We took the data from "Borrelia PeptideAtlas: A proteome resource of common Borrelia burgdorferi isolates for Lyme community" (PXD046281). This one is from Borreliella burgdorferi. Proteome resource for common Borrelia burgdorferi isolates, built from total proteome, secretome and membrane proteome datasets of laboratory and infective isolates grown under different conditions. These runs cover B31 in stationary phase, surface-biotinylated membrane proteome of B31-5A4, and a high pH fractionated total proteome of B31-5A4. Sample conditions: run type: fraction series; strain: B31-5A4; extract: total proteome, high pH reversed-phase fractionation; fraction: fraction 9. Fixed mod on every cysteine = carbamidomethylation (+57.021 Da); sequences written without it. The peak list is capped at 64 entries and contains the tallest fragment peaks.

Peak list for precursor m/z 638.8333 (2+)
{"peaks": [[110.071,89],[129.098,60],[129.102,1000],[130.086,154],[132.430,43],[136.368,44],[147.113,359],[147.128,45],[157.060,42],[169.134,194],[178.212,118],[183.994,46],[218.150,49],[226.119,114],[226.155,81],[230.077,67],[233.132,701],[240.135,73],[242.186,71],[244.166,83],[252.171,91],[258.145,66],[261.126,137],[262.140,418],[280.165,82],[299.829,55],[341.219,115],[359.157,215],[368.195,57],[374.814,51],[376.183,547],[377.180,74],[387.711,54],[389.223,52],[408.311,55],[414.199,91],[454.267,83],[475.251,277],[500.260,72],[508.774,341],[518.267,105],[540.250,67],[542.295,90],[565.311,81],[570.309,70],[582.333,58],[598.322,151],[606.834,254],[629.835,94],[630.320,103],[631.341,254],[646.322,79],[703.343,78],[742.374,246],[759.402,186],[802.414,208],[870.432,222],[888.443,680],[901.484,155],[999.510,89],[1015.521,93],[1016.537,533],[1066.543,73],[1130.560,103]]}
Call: M(ox)LKEQGVVNDK - confident
Chemical formula: C53H93N15O19S
Calculated mass: 1275.6493 Da
Bonds covered: 10 of 10
Fragment assignments: y(1) (147.113) | y(2) (262.140) | y(3) (376.183) | y(4) (475.251) | y(6) (631.341) | y(7) (759.402) | y(8) (888.443) | y(9) (1016.537) | y(9)^2 (508.774) | y(10)^2 (565.311) | b(2) (261.126) | b(3) (389.223) | b(4) (518.267) | b(5) (646.322) | b(6) (703.343) | b(7) (802.414) | b(8) (901.484) | b(9) (1015.521) | b(10) (1130.560) | y(1)-H2O (129.102) | y(1)-NH3 (130.086) | y(3)-NH3 (359.157) | y(7)-NH3 (742.374) | y(8)-H2O (870.432) | y(9)-NH3 (999.510) | b(4)-CH4SO (454.267) | b(4)-H2O (500.260) | b(5)-CH4SO (582.333) | b(10)-CH4SO (1066.543) | a(2) (233.132) | parent-CH4SO^2 (606.834) | parent-H2O^2 (629.835) | parent-NH3^2 (630.320) | internal ND (230.077) | internal KE-H2O (240.135) | internal LK (242.186) | internal KE (258.145) | internal EQGV (414.199) | y(3) M+1 (377.180)